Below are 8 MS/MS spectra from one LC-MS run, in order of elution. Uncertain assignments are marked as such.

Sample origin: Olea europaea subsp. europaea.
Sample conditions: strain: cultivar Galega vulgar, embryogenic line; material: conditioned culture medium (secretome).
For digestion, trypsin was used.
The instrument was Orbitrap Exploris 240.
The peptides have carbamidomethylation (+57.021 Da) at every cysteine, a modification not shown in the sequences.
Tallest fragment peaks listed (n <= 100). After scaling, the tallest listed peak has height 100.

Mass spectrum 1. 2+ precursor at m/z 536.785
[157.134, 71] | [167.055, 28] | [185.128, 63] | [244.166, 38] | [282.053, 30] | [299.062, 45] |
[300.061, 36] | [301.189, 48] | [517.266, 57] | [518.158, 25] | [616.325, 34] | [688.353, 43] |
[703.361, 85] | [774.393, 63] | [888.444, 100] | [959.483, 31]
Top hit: LANSAPSIN(deam)GK
Confidence: likely, 75%
Annotation: a2 at 157.13, b2 at 185.13, y6 at 616.33, y8 at 774.39, y9 at 888.44, y10 at 959.48

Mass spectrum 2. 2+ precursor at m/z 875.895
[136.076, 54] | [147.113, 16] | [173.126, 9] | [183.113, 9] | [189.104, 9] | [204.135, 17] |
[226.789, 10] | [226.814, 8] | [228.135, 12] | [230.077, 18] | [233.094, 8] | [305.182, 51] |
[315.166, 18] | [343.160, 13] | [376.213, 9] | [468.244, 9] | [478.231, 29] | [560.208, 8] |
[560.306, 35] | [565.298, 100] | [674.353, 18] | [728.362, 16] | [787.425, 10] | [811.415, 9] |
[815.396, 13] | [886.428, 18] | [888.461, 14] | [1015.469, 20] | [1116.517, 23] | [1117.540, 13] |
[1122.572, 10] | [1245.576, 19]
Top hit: YN(deam)GGLETEASYPYTGK
Confidence: probable, 90%
Protein: Cysteine ase 3-like (OLEA9_A053903, A0A8S0PHM1)
Annotation: Imm-Y at 136.08, y1 at 147.11, y2 at 204.14, int. GGL at 228.14, int. N(deam)GG at 230.08, y3 at 305.18, int. N(deam)GGL at 343.16, y4 at 468.24, y5 at 565.30, y6 at 728.36, y7 at 815.40, y8 at 886.43, y9 at 1015.47, y10 at 1116.52, y11 at 1245.58

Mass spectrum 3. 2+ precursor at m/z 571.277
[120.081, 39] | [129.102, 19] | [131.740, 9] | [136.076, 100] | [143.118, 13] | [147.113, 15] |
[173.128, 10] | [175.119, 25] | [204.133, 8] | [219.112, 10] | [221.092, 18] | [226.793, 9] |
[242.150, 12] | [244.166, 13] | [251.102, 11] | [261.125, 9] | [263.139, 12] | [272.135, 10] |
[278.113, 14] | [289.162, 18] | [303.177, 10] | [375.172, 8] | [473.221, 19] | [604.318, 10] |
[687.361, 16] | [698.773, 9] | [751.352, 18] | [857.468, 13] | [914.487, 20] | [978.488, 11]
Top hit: YGGIM(ox)IW(ox)NR
Confidence: likely, 75%
Annotation: Imm-Y at 136.08, y1 at 175.12, b2 at 221.09, int. IM(ox) at 261.13, y2-NH3 at 272.14, b3 at 278.11, y2 at 289.16, int. GGIM(ox) at 375.17, y4 at 604.32, y5-CH4SO at 687.36, y5 at 751.35, y7-CH4SO at 857.47, y8-CH4SO at 914.49, y8 at 978.49

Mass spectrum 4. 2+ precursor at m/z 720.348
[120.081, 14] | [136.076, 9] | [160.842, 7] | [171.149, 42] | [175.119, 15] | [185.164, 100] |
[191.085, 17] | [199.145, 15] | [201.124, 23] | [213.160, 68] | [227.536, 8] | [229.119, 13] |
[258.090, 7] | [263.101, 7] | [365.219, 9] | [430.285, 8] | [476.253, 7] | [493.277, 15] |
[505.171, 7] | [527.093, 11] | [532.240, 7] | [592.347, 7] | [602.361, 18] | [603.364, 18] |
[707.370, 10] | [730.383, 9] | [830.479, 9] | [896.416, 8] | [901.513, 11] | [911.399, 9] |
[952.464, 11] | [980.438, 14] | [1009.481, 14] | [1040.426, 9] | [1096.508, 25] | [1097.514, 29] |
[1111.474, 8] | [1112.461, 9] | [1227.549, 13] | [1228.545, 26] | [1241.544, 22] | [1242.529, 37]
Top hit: VIMSGGGMDVQFAK
Confidence: probable, 90%
Peptide ends: one end was not made by the enzyme
Annotation: Imm-F at 120.08, a2 at 185.16, y2-NH3 at 201.12, b2 at 213.16, y3 at 365.22, y4-NH3 at 476.25, y4 at 493.28, y5 at 592.35, y6 at 707.37, y9 at 952.46, y10 at 1009.48, y11 at 1096.51, y11 M+1 at 1097.51, y12 at 1227.55

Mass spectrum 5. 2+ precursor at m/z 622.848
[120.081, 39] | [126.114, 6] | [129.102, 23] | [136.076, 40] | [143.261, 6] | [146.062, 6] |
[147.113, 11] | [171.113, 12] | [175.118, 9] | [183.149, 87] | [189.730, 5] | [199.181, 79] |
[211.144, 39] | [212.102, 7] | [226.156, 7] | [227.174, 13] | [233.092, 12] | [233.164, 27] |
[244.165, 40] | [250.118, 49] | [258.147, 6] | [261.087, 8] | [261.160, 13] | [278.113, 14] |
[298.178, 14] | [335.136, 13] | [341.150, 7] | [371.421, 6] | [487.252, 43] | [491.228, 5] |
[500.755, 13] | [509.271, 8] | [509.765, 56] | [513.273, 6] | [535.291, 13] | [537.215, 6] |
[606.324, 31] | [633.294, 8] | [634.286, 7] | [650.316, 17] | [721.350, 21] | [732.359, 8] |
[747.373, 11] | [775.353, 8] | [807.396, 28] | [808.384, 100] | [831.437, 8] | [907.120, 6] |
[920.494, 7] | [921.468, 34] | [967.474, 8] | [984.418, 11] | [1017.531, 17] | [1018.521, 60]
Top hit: IIPLSN(deam)ASGFPK
Confidence: confident, 99%
Annotation: Imm-F at 120.08, y1-H2O at 129.10, y1 at 147.11, int. IP-CO at 183.15, a2 at 199.18, int. IP at 211.14, y2-H2O at 226.16, b2 at 227.17, y2 at 244.17, int. PLS at 298.18, y10-H2O++ at 500.76, y10++ at 509.77, y5 at 535.29, y6 at 606.32, y7 at 721.35, y8 at 808.38, y9 at 921.47, y10 at 1018.52

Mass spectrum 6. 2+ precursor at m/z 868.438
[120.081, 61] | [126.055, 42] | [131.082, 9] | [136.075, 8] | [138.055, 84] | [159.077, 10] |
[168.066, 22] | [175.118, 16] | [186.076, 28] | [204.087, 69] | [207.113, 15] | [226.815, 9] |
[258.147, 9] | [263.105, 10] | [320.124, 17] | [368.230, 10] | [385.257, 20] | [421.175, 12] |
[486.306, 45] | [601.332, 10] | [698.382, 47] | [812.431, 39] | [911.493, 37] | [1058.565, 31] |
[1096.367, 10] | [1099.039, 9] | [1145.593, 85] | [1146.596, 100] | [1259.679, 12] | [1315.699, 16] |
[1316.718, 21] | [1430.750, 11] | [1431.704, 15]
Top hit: ASFN(deam)GISFVNPDTPIR
Confidence: probable, 90%
Protein: Monocopper oxidase SKS1 (OLEA9_A011547, A0A8S0V274)
Annotation: Imm-F at 120.08, a2 at 131.08, b2 at 159.08, y1 at 175.12, int. GIS at 258.15, int. FN(deam) at 263.11, int. FN(deam)G at 320.12, y3-NH3 at 368.23, y3 at 385.26, b4 at 421.18, y4 at 486.31, y5 at 601.33, y6 at 698.38, y7 at 812.43, y8 at 911.49, y9 at 1058.57, y10 at 1145.59, y10 M+1 at 1146.60, y12 at 1315.70, y13 at 1430.75

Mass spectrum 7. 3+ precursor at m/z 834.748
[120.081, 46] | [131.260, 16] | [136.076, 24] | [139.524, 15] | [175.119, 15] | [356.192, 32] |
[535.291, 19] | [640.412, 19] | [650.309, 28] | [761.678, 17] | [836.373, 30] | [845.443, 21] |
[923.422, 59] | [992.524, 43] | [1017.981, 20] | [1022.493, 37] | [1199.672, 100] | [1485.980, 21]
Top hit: RPDYISIFMENLVSWDSVSSR via the M+1 peak
Confidence: probable, 90%
Protein: Superoxide dismutase (OLEA9_A108938, A0A8S0QZH7)
Annotation: Imm-F at 120.08, Imm-Y at 136.08, y1 at 175.12, y5 at 535.29, y6 at 650.31, y7 at 836.37, b7 at 845.44, y8 at 923.42, b8 at 992.52, y9 at 1022.49

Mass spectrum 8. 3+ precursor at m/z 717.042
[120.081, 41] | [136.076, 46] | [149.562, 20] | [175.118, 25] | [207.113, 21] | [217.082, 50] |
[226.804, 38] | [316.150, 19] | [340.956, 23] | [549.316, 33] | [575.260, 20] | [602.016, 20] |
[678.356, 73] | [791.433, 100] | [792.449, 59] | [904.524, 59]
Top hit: TDVEAAN(deam)DLTTLLIEIFNR
Confidence: possible, 50%
Alternative assignments: TDVEAANDLTTLLIEIFNR via the M+1 peak (possible, 40%)
A deamidated peptide is hard to tell from a heavier isotope of the unmodified one.
Annotation for the first candidate: Imm-F at 120.08, y1 at 175.12, b2 at 217.08, b3 at 316.15, y4 at 549.32, y5 at 678.36, y6 at 791.43, y7 at 904.52